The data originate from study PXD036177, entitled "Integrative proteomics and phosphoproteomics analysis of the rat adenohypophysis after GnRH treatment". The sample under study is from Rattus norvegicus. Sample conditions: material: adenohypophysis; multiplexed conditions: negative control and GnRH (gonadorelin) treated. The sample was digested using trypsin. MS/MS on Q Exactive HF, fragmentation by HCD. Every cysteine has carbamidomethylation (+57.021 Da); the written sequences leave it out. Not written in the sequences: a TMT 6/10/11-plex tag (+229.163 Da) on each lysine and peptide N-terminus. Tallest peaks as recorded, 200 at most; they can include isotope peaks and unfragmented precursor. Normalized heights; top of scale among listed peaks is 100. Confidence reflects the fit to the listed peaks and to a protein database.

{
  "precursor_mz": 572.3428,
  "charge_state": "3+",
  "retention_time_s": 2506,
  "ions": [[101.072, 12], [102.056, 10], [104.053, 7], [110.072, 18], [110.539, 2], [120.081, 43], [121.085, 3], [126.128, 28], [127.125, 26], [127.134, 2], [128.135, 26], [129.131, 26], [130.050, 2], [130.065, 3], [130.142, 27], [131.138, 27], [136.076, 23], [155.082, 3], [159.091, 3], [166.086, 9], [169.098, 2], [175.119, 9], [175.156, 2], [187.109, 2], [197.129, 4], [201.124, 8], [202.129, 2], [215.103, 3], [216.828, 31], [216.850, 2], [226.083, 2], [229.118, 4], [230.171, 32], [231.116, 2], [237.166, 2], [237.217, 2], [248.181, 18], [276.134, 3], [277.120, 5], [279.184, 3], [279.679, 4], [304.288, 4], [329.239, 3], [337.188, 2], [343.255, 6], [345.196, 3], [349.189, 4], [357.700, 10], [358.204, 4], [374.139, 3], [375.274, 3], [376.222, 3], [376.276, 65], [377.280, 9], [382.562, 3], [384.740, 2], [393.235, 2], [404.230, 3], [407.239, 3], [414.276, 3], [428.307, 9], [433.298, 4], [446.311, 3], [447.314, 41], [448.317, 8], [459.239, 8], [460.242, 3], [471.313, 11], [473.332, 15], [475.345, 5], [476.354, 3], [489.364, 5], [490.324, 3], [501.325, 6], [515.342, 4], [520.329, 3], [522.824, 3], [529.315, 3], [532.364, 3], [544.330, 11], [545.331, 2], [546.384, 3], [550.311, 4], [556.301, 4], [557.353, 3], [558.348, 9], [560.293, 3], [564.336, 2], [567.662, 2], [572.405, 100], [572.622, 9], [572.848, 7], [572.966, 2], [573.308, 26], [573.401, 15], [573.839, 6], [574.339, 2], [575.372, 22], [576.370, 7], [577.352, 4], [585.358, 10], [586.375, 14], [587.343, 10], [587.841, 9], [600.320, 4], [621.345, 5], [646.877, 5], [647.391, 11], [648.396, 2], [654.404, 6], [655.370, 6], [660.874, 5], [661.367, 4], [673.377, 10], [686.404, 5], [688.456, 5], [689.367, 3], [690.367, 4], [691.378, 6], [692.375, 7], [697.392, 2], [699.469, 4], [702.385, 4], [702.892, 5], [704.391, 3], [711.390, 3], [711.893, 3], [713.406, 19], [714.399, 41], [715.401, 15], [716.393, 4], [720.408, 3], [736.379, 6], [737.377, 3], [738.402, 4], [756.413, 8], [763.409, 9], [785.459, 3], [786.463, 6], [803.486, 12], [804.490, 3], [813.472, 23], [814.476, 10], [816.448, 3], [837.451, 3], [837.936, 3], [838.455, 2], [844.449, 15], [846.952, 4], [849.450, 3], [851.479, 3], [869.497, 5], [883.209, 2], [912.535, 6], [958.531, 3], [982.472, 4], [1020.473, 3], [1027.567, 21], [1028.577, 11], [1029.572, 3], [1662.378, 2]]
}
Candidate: LQNEVVDLQAK
Certainty: 99%
Theoretical neutral mass: 1714.0031 Da
Bond coverage: 10 of 10
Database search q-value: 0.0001
Organism: Rattus norvegicus
Fragment annotation:
376.276,y1
714.399,b4
447.314,y2
230.171,cleaved tag
126.128,reporter ion
130.142,reporter ion
131.138,reporter ion
129.131,reporter ion
128.135,reporter ion
127.125,reporter ion
813.472,b5
575.372,y3
1027.567,b7
715.401,b4 M+1
101.072,Imm-Q
803.486,y5
1028.577,b7 M+1
471.313,b2
814.476,b5 M+1
585.358,b3
102.056,Imm-E
377.280,y1 M+1
558.348,y3-17
448.317,y2 M+1
576.370,y3 M+1
912.535,b6
343.255,b1
786.463,y5-17
688.456,y4
686.404,a4
279.679,y3-17^2
804.490,y5 M+1
1029.572,b7 M+2
393.235,y5-18^2
127.134,reporter ion